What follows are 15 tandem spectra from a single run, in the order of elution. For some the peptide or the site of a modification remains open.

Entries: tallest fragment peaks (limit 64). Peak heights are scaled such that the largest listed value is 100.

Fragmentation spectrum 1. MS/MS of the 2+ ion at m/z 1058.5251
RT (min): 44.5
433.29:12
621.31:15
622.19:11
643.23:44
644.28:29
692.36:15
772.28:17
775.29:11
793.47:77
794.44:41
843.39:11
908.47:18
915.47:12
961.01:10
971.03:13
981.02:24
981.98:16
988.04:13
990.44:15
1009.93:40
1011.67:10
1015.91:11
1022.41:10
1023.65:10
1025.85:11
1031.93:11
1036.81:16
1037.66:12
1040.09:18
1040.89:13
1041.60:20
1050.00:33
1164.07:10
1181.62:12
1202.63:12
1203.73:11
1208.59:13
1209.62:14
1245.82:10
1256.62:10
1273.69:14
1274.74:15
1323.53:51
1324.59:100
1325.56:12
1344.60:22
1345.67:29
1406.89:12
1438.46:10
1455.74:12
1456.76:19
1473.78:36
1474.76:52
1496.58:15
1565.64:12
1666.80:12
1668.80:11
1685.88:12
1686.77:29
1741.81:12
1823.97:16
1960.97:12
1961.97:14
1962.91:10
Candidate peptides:
* HRHPDEAAFFDTASTGK[TMT6plex] (prob. 0.99)
PTMs: a TMT 6/10/11-plex tag on K17
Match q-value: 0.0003
Protein match: Fibrinogen alpha chain (FGA, P02671)
Fragment assignments: y2 at 433.29, y4 at 621.31, b5 at 643.23, y5 at 692.36, b6 at 772.28, y6 at 793.47, y6 M+1 at 794.44, b7 or y14^2+ at 843.39, y7 at 908.47, y16^2+ at 990.44, y9 at 1202.63, y9 M+1 at 1203.73, b10 at 1208.59, y10-NH3 at 1256.62, y10 at 1273.69, b11 at 1323.53, y11 at 1344.60, y12 at 1473.78, b14-NH3 at 1565.64, y14 at 1685.88

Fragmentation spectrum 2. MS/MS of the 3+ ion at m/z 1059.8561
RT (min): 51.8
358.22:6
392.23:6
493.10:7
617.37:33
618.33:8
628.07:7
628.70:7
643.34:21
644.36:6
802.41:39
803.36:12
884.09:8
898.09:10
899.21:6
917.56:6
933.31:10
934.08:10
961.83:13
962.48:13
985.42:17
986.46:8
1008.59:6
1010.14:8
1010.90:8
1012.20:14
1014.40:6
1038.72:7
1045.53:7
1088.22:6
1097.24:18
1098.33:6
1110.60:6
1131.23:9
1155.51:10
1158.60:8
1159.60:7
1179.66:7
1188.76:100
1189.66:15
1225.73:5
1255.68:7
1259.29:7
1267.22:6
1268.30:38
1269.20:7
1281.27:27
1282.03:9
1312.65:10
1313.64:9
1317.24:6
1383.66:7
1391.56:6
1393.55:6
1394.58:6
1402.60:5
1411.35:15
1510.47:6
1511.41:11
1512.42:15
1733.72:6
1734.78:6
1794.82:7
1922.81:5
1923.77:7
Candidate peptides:
* [TMT6plex]-GAP[Oxidation]GDRGEP[Oxidation]GPP[Oxidation]GPAGFAGPP[Oxidation]GADGQP[Oxidation]GAK[TMT6plex] (prob. 0.65)
* other (prob. 0.35)
Fragment assignments: y4 at 617.37, y4 M+1 at 618.33, b5 at 643.34, b5 M+1 at 644.36, y6 at 802.41, y6 M+1 at 803.36, y26^3+ at 884.09, b17^2+ or y18-H2O^2+ at 898.09, y7 at 917.56, b18^2+ at 933.31, b19^2+ at 961.83, b8 at 985.42, b8 M+1 at 986.46, y20^2+ at 1012.20, y9 at 1045.53, y22^2+ at 1097.24, b23^2+ at 1131.23, b10 at 1155.51, y10 at 1158.60, y10 M+1 at 1159.60, b24-H2O^2+ at 1179.66, b24^2+ at 1188.76, y11 at 1255.68, y25-H2O^2+ at 1259.29, y25^2+ at 1268.30, b26^2+ at 1281.27, y12 at 1312.65, y12 M+1 at 1313.64, y13 at 1383.66, b17 at 1794.82, b19 at 1922.81, b19 M+1 at 1923.77

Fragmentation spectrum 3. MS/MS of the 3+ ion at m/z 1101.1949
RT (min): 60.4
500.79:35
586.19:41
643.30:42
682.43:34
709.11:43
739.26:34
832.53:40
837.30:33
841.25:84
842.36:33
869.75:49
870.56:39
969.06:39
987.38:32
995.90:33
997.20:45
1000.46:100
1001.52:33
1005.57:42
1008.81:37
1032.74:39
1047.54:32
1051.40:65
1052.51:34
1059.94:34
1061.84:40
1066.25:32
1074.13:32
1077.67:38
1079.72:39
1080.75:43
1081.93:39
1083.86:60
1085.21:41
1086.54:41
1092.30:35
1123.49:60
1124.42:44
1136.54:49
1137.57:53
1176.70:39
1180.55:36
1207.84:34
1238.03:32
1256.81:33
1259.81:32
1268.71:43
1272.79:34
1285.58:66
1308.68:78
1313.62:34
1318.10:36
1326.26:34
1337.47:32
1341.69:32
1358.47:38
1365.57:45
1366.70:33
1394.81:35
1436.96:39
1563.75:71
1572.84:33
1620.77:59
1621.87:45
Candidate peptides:
* [TMT6plex]-GPQGLQGQQGGAGPTGPP[Oxidation]GEP[Oxidation]GDP[Oxidation]GPM[Oxidation]GPIGSR (prob. 0.20)
* [TMT6plex]-GPQGLQGQQGGAGPTGPP[Oxidation]GEP[Oxidation]GDP[Oxidation]GP[Oxidation]MGPIGSR (prob. 0.10)
* other (prob. 0.70)
Too few site-determining ions to place the modification firmly.
Fragment assignments (first sequence): y6 at 586.19, b5 at 682.43, y17^2+ at 841.25, y18^2+ at 869.75, y20^2+ at 969.06, y10 at 1000.46, y10 M+1 at 1001.52, b20^2+ at 1008.81, b9 at 1123.49, b9 M+1 at 1124.42, b10 at 1180.55, y13 at 1285.58, b12 at 1308.68, b13 at 1365.57, b13 M+1 at 1366.70, b15 at 1563.75, b16 at 1620.77, b16 M+1 at 1621.87

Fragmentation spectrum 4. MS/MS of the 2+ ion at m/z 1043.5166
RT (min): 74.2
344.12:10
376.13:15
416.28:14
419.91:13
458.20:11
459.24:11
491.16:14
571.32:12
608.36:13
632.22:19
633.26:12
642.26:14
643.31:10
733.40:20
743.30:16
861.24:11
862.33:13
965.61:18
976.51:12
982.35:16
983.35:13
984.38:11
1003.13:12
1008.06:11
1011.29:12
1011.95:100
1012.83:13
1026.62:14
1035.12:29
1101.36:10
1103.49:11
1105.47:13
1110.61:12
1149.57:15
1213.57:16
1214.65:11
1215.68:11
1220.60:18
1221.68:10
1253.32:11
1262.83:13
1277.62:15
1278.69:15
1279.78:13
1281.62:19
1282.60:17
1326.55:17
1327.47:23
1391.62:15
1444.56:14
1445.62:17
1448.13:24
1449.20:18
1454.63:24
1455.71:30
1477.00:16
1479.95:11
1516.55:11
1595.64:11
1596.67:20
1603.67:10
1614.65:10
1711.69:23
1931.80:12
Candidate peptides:
* [TMT6plex]-NNIAYGLQSC[Carbamidomethyl]EDDK[TMT6plex] picked at isotope +1 (prob. 0.80)
* other (prob. 0.20)
Fragment assignments: b1 at 344.12, y1 at 376.13, b2 at 458.20, y2 at 491.16, b3 at 571.32, b4 at 642.26, b6 at 862.33, y6 at 982.35, y6 M+1 at 983.35, b8 at 1103.49, y7 at 1110.61

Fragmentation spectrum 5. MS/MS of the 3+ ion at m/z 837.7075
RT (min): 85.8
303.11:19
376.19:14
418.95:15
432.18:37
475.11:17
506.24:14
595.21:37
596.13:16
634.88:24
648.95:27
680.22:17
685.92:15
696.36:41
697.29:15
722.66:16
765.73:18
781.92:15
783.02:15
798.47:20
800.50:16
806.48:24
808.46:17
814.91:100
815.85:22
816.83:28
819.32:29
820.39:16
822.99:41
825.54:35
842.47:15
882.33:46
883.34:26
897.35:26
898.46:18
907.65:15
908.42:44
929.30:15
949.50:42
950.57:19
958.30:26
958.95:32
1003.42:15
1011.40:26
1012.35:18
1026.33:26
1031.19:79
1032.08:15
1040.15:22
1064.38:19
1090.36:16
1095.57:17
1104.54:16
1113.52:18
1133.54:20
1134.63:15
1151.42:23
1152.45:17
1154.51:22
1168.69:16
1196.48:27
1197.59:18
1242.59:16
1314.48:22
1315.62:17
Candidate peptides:
* [TMT6plex]-TM[Oxidation]NDLEDSYGQEWTYEQR picked at isotope +1 (prob. 0.99)
PTMs: a TMT 6/10/11-plex tag on the N-terminus and oxidation on M2
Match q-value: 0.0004
Protein match: Sodium/potassium-transporting ATPase subunit alpha-2 (ATP1A2, P50993)
Fragment assignments: y2 at 303.11, y3 at 432.18, y7^2+ at 506.24, y4 at 595.21, y4 M+1 at 596.13, b9-H2O^2+ at 648.95, y10^2+ at 680.22, y5 at 696.36, y5 M+1 at 697.29, b12^2+ at 814.91, y6 at 882.33, y6 M+1 at 883.34, b14-H2O^2+ or b6 at 949.50, b14^2+ at 958.30, y7 at 1011.40, y7 M+1 at 1012.35, b15-H2O^2+ at 1031.19, b15^2+ at 1040.15, b7 at 1064.38, y17^2+ at 1090.36, b16-H2O^2+ at 1095.57, b16^2+ at 1104.54, b8-H2O at 1133.54, b8-H2O M+1 at 1134.63, b8 at 1151.42, b8 M+1 at 1152.45, b17^2+ at 1168.69, y9 at 1196.48, y9 M+1 at 1197.59, b9 at 1314.48, b9 M+1 at 1315.62

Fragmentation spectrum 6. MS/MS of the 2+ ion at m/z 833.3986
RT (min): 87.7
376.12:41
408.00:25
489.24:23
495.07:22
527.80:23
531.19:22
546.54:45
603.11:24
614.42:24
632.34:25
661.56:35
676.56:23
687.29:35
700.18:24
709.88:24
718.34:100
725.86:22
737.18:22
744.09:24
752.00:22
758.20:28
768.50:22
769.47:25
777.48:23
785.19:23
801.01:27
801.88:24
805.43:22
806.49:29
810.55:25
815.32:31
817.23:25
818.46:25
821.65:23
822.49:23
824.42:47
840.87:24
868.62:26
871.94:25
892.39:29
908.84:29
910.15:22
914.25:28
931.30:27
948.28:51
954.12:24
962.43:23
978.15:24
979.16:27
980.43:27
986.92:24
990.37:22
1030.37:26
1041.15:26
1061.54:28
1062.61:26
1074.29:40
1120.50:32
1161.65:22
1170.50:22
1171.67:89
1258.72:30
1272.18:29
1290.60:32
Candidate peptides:
* C[Carbamidomethyl]SC[Carbamidomethyl]SPGWIGDGIK[TMT6plex] (prob. 0.99)
PTMs: carbamidomethylation on C1, carbamidomethylation on C3 and a TMT 6/10/11-plex tag on K13
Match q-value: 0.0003
Protein match: Fibrillin-1 (FBN1, P35555)
Fragment assignments: y1 at 376.12, b3 at 408.00, y2 at 489.24, b4 at 495.07, y3 at 546.54, y4 at 661.56, y11^2+ at 709.88, y5 at 718.34, b7-H2O at 817.23, precursor-H2O^2+ at 824.42, b8 at 948.28, y8 at 1074.29, b10 at 1120.50, y9 at 1171.67, y10 at 1258.72, b12 at 1290.60

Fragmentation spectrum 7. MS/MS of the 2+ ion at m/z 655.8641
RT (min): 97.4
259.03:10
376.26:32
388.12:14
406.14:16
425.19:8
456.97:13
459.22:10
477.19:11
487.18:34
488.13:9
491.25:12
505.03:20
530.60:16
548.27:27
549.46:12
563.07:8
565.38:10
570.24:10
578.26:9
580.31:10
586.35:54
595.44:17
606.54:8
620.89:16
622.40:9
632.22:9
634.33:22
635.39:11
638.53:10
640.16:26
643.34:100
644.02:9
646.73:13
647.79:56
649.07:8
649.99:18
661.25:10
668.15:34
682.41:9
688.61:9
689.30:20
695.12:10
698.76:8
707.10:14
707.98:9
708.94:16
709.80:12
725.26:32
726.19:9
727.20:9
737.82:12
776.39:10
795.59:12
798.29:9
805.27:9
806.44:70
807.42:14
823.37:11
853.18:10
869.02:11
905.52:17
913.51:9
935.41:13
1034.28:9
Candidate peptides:
* EFEVYGPIK[TMT6plex] (prob. 0.99)
PTMs: a TMT 6/10/11-plex tag on K9
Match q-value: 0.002
Protein match: U1 small nuclear ribonucleoprotein 70 kDa (SNRNP70, P08621)
Fragment assignments: b2-H2O at 259.03, y1 at 376.26, b3-H2O at 388.12, b3 at 406.14, b4-H2O at 487.18, b4-H2O M+1 at 488.13, y3 at 586.35, y4 at 643.34, precursor-H2O^2+ at 646.73, precursor-NH3^2+ at 647.79, b5 at 668.15, b6 at 725.26, b6 M+1 at 726.19, y5 at 806.44, y5 M+1 at 807.42, y6 at 905.52, b8 at 935.41

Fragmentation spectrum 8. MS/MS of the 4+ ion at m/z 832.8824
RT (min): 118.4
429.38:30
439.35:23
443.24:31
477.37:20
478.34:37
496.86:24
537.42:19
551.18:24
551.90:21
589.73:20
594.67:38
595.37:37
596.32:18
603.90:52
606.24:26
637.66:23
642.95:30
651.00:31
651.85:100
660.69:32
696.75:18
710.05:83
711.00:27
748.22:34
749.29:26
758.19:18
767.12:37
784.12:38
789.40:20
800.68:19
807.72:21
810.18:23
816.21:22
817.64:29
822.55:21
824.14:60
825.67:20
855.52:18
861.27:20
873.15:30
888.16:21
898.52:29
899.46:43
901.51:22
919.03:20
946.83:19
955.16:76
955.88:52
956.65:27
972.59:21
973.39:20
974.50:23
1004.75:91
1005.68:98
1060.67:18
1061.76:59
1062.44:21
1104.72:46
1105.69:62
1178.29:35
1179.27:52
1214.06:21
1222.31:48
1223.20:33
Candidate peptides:
* [TMT6plex]-DC[Carbamidomethyl]QDHSFSIVIETVQC[Carbamidomethyl]ADDRDAVC[Carbamidomethyl]TR picked at isotope +2 (prob. 0.90)
PTMs: a TMT 6/10/11-plex tag on the N-terminus, carbamidomethylation on C2, carbamidomethylation on C16 and carbamidomethylation on C24
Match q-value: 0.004
Protein match: von Willebrand factor (VWF, P04275)
Fragment assignments: y7^2+ at 439.35, b5^2+ at 443.24, a2 at 477.37, y8^2+ at 496.86, y10^2+ at 589.73, b8^2+ at 603.90, y5 at 606.24, b10^2+ at 710.05, b4 at 748.22, y15^2+ at 898.52, y16^2+ at 955.16, b6 at 972.59, y8-H2O at 974.50, y17^2+ at 1004.75, y19^2+ at 1104.72, y20^2+ or y10 at 1178.29

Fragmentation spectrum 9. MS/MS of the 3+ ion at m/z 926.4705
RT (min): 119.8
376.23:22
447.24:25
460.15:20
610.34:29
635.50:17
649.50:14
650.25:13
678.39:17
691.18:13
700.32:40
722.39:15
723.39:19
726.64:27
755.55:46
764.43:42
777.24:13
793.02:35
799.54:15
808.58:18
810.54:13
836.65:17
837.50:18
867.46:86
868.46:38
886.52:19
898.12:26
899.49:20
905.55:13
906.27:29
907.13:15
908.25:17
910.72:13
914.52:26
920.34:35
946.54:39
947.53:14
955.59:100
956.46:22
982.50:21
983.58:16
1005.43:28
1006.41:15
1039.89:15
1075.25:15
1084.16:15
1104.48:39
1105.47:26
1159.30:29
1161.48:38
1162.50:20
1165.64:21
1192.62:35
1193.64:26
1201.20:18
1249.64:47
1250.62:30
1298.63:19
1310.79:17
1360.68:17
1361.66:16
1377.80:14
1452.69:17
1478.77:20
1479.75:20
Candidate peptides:
* [TMT6plex]-DDGMEEVVGHTQGPLDGSLYAK[TMT6plex] picked at isotope +1 (prob. 0.99)
PTMs: a TMT 6/10/11-plex tag on the N-terminus and a TMT 6/10/11-plex tag on K22
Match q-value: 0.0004
Protein match: Tensin-1 (TNS1, Q9HBL0)
Fragment assignments: y1 at 376.23, y2 at 447.24, b2 at 460.15, y3 at 610.34, b11^2+ at 700.32, y4 at 723.39, b12-H2O^2+ at 755.55, b12^2+ at 764.43, b5 at 777.24, b13^2+ at 793.02, y13-H2O^2+ at 799.54, y13^2+ at 808.58, y5 at 810.54, y6 at 867.46, y6 M+1 at 868.46, y15^2+ at 886.52, b15^2+ at 898.12, b6 at 906.27, b6 M+1 at 907.13, precursor-H2O^3+ at 920.34, b16-H2O^2+ at 946.54, b16^2+ at 955.59, y7 at 982.50, y7 M+1 at 983.58, b7 at 1005.43, b7 M+1 at 1006.41, b19^2+ at 1084.16, b8 at 1104.48, b8 M+1 at 1105.47, y20^2+ at 1159.30, b9 at 1161.48, b9 M+1 at 1162.50, b20^2+ at 1165.64, y9 at 1192.62, y9 M+1 at 1193.64, b21^2+ at 1201.20, y10 at 1249.64, y10 M+1 at 1250.62, b10 at 1298.63, y11-NH3 at 1360.68, y11-NH3 M+1 at 1361.66, y11 at 1377.80, y12 at 1478.77, y12 M+1 at 1479.75

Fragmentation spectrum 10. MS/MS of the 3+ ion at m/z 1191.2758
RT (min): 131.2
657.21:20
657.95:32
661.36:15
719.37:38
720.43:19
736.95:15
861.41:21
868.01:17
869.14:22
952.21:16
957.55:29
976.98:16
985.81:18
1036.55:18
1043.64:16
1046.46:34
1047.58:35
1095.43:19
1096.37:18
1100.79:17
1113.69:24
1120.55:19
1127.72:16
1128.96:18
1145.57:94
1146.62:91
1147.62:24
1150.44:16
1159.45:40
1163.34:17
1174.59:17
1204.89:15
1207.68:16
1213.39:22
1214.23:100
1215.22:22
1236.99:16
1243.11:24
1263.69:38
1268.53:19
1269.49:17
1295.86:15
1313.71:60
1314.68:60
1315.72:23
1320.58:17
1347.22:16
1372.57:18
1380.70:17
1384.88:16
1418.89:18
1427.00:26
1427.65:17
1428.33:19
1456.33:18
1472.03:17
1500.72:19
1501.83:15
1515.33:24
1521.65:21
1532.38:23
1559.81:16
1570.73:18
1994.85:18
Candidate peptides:
* [TMT6plex]-VAGYVPETVPEETGPEAGSSAPGIGGAAEEVGK[TMT6plex] picked at isotope +1 (prob. 0.90)
PTMs: a TMT 6/10/11-plex tag on the N-terminus and a TMT 6/10/11-plex tag on K33
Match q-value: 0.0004
Protein match: FYVE, RhoGEF and PH domain-containing protein 5 (FGD5, Q6ZNL6)
Fragment assignments: y4 at 661.36, b5 at 719.37, b5 M+1 at 720.43, y6 at 861.41, y20^2+ at 985.81, y9 or b8 at 1046.46, y22^2+ at 1100.79, b21-H2O^2+ at 1120.55, b9 at 1145.57, y10 at 1159.45, y24^2+ at 1213.39, y12 or y26^2+ at 1313.71, b26^2+ at 1320.58, y28^2+ at 1427.00, b12 at 1500.72, b12 M+1 at 1501.83

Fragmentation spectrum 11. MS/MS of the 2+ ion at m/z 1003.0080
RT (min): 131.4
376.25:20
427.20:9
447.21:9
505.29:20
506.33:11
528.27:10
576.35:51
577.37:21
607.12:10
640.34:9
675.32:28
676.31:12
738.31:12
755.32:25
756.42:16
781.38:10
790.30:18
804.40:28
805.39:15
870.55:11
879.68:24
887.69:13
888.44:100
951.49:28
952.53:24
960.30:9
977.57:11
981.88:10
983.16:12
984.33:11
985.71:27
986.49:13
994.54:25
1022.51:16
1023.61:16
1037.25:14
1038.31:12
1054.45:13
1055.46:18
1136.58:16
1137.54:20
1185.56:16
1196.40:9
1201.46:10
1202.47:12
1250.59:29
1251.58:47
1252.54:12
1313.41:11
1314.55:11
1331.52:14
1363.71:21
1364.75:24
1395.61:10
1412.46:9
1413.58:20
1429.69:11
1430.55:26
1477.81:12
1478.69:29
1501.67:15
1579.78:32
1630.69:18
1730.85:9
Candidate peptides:
* DDPVTNLNNAFEVAEK[TMT6plex] (prob. 0.99)
PTMs: a TMT 6/10/11-plex tag on K16
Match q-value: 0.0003
Protein match: Alpha-actinin-4 (ACTN4, O43707)
Fragment assignments: y1 at 376.25, b4 at 427.20, y2 at 505.29, b5 at 528.27, y3 at 576.35, y3 M+1 at 577.37, y4 at 675.32, y4 M+1 at 676.31, b7-NH3 at 738.31, b7 at 755.32, y5 at 804.40, y5 M+1 at 805.39, y14^2+ at 888.44, y6 at 951.49, y7 at 1022.51, b10 at 1054.45, y8 at 1136.58, b11 at 1201.46, y9 at 1250.59, y10 at 1363.71, b13 at 1429.69, y11 at 1477.81

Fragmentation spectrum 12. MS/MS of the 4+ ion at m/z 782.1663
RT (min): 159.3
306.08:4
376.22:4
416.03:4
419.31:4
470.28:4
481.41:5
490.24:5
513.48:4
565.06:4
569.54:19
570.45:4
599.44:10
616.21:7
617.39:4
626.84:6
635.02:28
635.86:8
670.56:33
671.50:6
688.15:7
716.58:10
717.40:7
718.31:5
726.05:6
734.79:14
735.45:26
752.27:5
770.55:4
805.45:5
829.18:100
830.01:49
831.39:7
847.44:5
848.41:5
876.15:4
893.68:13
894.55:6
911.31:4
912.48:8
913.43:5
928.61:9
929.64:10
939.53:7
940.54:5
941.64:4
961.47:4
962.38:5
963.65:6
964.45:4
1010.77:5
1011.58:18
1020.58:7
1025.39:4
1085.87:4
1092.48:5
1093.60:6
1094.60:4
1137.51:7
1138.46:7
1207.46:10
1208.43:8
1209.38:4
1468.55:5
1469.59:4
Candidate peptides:
* [TMT6plex]-EQEPAQLN[Deamidated]GAAEPGAGPPQLPEALLLQR picked at isotope +1 (prob. 0.85)
* other (prob. 0.15)
PTMs: a TMT 6/10/11-plex tag on the N-terminus and deamidation on N8
Protein match: Alpha-1-syntrophin (SNTA1, Q13424)
Fragment assignments: b9^2+ or b3-NH3 at 599.44, b3 at 616.21, b10^2+ at 635.02, b11^2+ at 670.56, y13^2+ at 716.58, b12^2+ at 734.79, y16^2+ at 829.18, b15^2+ at 847.44, b16^2+ at 876.15, y17^2+ at 893.68, b6 at 912.48, b6 M+1 at 913.43, y8 at 939.53, b7 at 1025.39, b20^2+ at 1093.60, b12 at 1468.55, b12 M+1 at 1469.59

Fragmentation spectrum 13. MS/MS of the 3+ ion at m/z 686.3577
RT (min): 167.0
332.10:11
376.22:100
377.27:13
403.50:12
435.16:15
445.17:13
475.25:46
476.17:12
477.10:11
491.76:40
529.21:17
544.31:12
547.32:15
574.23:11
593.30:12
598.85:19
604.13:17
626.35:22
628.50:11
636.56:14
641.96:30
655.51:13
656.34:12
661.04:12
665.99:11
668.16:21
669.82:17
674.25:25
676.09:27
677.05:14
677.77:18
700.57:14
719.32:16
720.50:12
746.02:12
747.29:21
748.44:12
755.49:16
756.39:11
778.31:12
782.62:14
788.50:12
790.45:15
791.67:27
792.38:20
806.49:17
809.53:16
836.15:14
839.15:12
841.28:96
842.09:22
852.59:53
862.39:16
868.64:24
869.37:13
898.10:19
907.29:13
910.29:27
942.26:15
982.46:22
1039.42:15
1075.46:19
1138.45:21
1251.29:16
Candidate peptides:
* FSQLAEAYEVLSDEVK[TMT6plex] (prob. 0.99)
PTMs: a TMT 6/10/11-plex tag on K16
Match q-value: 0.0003
Protein match: DnaJ homolog subfamily A member 3, mitochondrial (DNAJA3, Q96EY1)
Fragment assignments: y1 at 376.22, y1 M+1 at 377.27, y2 at 475.25, b5-H2O at 529.21, b5 at 547.32, y8^2+ at 574.23, b11^2+ at 626.35, b12^2+ at 669.82, y4 at 719.32, b7 at 747.29, b7 M+1 at 748.44, y12^2+ or b14^2+ at 791.67, y5 at 806.49, b15^2+ at 841.28, b8 at 910.29, b9 at 1039.42, b10 at 1138.45

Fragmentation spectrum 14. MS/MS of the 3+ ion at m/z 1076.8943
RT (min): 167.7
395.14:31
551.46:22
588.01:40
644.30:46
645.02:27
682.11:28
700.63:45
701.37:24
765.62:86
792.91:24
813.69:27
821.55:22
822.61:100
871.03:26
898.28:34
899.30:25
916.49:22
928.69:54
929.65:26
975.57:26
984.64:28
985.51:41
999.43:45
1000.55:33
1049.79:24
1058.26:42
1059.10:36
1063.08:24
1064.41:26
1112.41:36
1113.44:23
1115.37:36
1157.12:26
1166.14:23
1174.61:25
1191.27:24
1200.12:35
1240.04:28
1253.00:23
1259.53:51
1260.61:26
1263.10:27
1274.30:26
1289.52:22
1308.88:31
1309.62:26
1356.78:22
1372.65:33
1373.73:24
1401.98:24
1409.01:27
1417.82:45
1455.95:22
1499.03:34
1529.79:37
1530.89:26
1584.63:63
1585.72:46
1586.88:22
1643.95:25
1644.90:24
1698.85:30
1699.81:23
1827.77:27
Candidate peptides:
* [TMT6plex]-K[TMT6plex]LSEEEILEN[Deamidated]PDLFLTSEATDYGR (prob. 0.55)
* other (prob. 0.45)
Fragment assignments: y3 at 395.14, b6^2+ at 588.01, b7^2+ at 644.30, y6 at 682.11, b8^2+ at 701.37, b9^2+ at 765.62, y14^2+ at 792.91, y8 at 898.28, b4 at 916.49, b13^2+ at 985.51, y9 at 999.43, y9 M+1 at 1000.55, y10 at 1112.41, y10 M+1 at 1113.44, b15^2+ at 1115.37, y20^2+ or b16-H2O^2+ at 1157.12, b16^2+ at 1166.14, b6 at 1174.61, y11 at 1259.53, y11 M+1 at 1260.61, b18^2+ at 1274.30, b19^2+ at 1309.62, y12 at 1372.65, y12 M+1 at 1373.73, b21^2+ at 1417.82, b22^2+ at 1499.03, b9 at 1529.79, b9 M+1 at 1530.89, y14 at 1584.63, y14 M+1 at 1585.72

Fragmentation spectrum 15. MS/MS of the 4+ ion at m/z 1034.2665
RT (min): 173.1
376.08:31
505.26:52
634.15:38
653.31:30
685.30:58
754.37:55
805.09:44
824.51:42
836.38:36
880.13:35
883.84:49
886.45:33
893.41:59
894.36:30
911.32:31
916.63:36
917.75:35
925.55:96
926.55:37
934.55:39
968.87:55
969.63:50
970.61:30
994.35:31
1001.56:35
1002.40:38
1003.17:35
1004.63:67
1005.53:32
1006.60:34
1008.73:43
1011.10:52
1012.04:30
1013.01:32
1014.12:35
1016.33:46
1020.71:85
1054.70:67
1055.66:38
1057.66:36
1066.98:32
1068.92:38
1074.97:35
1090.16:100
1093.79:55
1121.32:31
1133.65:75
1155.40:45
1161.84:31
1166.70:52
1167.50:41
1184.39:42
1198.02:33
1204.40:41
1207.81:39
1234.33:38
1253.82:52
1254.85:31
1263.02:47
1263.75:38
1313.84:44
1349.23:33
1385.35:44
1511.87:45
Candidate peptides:
* [TMT6plex]-ASAPEPPAEEEVATGTTSASDDLEALGTLSLGTTEEK[TMT6plex] picked at isotope +1 (prob. 0.90)
PTMs: a TMT 6/10/11-plex tag on the N-terminus and a TMT 6/10/11-plex tag on K37
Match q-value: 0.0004
Protein match: NCK-interacting protein with SH3 domain (NCKIPSD, Q9NZQ3)
Fragment assignments: y1 at 376.08, y2 at 505.26, y3 at 634.15, b5 at 685.30, y5 at 836.38, y6 at 893.41, y6 M+1 at 894.36, y7 at 1006.60, y18^2+ at 1054.70, y19^2+ at 1090.16, y8 at 1093.79, y20^2+ at 1133.65, y21^2+ at 1184.39, y23^2+ at 1263.02, y24^2+ at 1313.84, y25^2+ at 1349.23, b26^2+ at 1385.35

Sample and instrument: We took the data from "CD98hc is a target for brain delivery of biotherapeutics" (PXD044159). organism=Homo sapiens. Digestion of the proteins employed trypsin. Fragment spectra were generated by CID and measured on Orbitrap Fusion. Fragment masses are of low resolution, good to about 0.5 m/z.